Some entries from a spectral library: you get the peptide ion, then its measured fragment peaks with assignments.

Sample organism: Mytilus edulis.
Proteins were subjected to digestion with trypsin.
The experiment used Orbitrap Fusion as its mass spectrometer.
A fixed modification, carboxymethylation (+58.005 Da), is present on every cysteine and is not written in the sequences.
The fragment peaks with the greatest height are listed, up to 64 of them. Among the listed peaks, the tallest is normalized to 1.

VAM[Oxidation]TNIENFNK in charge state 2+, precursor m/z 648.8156
173.481:1.00
979.495:0.74 y8
651.312:0.71 y5
171.113:0.55 b2
522.266:0.46 y4
261.156:0.43 y2
878.441:0.38 y7
143.118:0.36 a2
129.103:0.24 y1-H2O
318.150:0.23 b3
764.394:0.21 y6
1092.903:0.20
226.119:0.20
961.497:0.19
846.911:0.17
1303.960:0.16
696.073:0.15
138.056:0.15
362.703:0.14
152.673:0.14
170.594:0.13
156.529:0.13
135.031:0.12
117.064:0.11
Reliability: almost certain, 99%